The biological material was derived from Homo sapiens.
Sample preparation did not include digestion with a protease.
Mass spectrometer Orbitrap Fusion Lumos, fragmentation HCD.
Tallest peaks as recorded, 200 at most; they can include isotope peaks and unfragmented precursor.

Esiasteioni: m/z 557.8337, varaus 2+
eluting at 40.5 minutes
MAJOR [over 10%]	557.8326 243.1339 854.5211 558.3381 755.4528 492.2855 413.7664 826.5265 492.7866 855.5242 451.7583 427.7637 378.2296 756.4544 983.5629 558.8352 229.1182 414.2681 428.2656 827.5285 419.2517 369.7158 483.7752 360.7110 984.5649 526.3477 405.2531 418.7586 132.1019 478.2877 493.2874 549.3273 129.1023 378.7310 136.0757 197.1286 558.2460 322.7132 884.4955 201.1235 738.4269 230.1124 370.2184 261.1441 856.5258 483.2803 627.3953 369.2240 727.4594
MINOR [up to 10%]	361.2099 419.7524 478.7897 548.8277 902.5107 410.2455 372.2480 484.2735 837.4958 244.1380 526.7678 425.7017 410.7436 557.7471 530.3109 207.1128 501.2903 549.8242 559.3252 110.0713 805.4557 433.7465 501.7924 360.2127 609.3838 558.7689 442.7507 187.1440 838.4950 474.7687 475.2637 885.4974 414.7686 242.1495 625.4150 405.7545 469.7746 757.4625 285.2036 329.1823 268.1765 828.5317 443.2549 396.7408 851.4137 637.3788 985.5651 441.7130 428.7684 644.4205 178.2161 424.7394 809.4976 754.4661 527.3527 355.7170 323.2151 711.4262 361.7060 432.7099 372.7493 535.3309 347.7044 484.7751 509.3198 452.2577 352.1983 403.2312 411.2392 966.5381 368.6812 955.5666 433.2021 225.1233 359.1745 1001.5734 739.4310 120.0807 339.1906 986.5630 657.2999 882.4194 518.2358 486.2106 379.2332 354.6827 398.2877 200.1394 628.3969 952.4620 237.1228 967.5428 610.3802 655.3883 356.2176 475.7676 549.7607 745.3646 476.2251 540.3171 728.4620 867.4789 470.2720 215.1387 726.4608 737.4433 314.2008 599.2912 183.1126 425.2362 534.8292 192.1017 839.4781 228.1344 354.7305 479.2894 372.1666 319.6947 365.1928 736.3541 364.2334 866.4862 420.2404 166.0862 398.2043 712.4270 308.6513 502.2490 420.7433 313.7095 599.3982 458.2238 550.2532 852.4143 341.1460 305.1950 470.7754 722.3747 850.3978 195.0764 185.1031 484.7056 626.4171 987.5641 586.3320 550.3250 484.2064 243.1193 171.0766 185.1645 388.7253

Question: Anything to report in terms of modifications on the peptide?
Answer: No modifications to list.

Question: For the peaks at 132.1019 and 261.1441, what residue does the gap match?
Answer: The residue mass of glutamate (E) is 129.0426, which matches the gap of 129.0422.

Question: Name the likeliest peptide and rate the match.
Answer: KRLQTQVEL (prob. 99%)

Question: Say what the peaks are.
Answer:
| m/z | ion |
|---|---|
| 132.1019 | y1 |
| 200.1394 | int. QV-CO |
| 201.1235 | int. VE-CO |
| 228.1344 | int. QV |
| 229.1182 | int. VE |
| 230.1124 | int. QT |
| 242.1495 | int. LQ |
| 243.1339 | y2-H2O |
| 244.1380 | y2-H2O iso1 |
| 261.1441 | y2 |
| 268.1765 | b2-NH3 |
| 285.2036 | b2 |
| 305.1950 | b5-H2O++ |
| 314.2008 | b5++ |
| 329.1823 | int. TQV |
| 360.2127 | y3 |
| 369.2240 | b6-H2O++ |
| 369.7158 | b6-NH3++ |
| 370.2184 | b6-NH3++ iso1 |
| 378.2296 | b6++ |
| 378.7310 | b6++ iso1 |
| 379.2332 | b6++ iso2 |
| 398.2877 | b3 |
| 418.7586 | b7-H2O++ |
| 419.2517 | b7-NH3++ |
| 419.7524 | b7-NH3++ iso1 |
| 427.7637 | b7++ |
| 428.2656 | b7++ iso1 |
| 428.7684 | b7++ iso2 |
| 458.2238 | int. TQVE |
| 483.2803 | b8-H2O++ |
| 483.7752 | b8-NH3++ |
| 484.2735 | b8-NH3++ iso1 |
| 484.7751 | b8-NH3++ iso2 |
| 492.2855 | b8++ |
| 492.7866 | b8++ iso1 |
| 493.2874 | b8++ iso2 |
| 509.3198 | b4-NH3 |
| 526.3477 | b4 |
| 527.3527 | b4 iso1 |
| 548.8277 | parent-H2O++ |
| 557.8326 | parent++ |
| 558.3381 | parent++ iso1 |
| 558.8352 | parent++ iso2 |
| 599.3982 | a5 |
| 609.3838 | b5-H2O |
| 627.3953 | b5 |
| 628.3969 | b5 iso1 |
| 727.4594 | a6 |
| 728.4620 | a6 iso1 |
| 737.4433 | b6-H2O |
| 738.4269 | b6-NH3 |
| 739.4310 | b6-NH3 iso1 |
| 755.4528 | b6 |
| 756.4544 | b6 iso1 |
| 757.4625 | b6 iso2 |
| 826.5265 | a7 |
| 827.5285 | a7 iso1 |
| 828.5317 | a7 iso2 |
| 837.4958 | b7-NH3 |
| 838.4950 | b7-NH3 iso1 |
| 854.5211 | b7 |
| 855.5242 | b7 iso1 |
| 856.5258 | b7 iso2 |
| 955.5666 | a8 |
| 966.5381 | b8-NH3 |
| 967.5428 | b8-NH3 iso1 |
| 983.5629 | b8 |
| 984.5649 | b8 iso1 |
| 985.5651 | b8 iso2 |
| 986.5630 | b8 iso3 |

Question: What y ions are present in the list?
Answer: y1, y2 and y3.

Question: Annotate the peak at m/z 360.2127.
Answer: m/z: 360.2127 | Ion: y3 | Description: the last 3 residues (VEL), charge 1+

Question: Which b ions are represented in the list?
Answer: b2, b3, b4, b5, b6, b7 and b8.

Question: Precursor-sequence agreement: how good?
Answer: Since the calculated m/z is 557.8326, the error works out to +2.0 ppm.